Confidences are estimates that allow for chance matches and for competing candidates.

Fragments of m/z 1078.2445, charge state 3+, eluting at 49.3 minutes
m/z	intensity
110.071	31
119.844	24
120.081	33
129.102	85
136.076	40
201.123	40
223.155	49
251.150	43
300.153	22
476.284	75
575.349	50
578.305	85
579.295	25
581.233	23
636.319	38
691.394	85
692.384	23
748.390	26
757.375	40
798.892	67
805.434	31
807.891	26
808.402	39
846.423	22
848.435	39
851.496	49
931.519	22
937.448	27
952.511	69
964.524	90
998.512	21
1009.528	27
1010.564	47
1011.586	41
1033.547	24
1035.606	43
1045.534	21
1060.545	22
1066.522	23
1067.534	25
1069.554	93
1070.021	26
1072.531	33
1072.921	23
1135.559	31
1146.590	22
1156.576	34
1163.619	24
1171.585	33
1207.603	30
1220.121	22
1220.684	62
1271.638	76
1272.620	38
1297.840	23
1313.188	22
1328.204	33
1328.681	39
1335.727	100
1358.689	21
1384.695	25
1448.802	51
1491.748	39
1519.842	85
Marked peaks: H immonium = 110.071, F immonium = 120.081, y1-H2O = 129.102, Y immonium = 136.076, internal TV = 201.123, a2 = 223.155, b2 = 251.150, internal ALD = 300.153, y4 = 476.284, y5 = 575.349, b5 = 578.305, b12++ = 636.319, b6 = 691.394, b14++ = 757.375, b15-H2O++ = 798.892, b8 = 805.434, b15++ = 807.891, b16-H2O++ = 848.435, y7 = 851.496, b9 = 952.511, b19-NH3++ = 998.512, b10 = 1009.528, y9 = 1035.606, b11 = 1156.576, y11 = 1220.684, b12 = 1271.638, y25++ = 1328.204, y12 = 1335.727, b13 = 1384.695, y13 = 1448.802, y14 = 1519.842
Peptide call: HINNVLGGFGFDIETVALDGQALYIVSNKK (confidence 0.99)
Modified residues: none | Monoisotopic mass: 3231.6928 Da | Precursor error: +5.8 ppm | Matched intensity: 60% | Bonds covered: 19 of 29 | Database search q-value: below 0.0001 | Protein: Conserved hypothetical archaeal protein (MMP1217, Q6LXX8) | Protein positions: 93-122 | Taxon: Methanococcus maripaludis | Order not fixed by the main ion series: H1-I2, N3-V5, G20-Q21, A22-L23, Y24-I25, S27-K30

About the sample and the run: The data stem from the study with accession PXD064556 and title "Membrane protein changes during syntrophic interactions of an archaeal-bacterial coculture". The study covers Nitratidesulfovibrio vulgaris str. Hildenborough and Methanococcus maripaludis S2. Recorded for this sample: treatment: monoculture; material: whole cells; medium: CCMA medium, anaerobic, 37 °C; time: stationary phase. Peptides were produced with trypsin as the protease. Instrument: Orbitrap Exploris 480, HCD.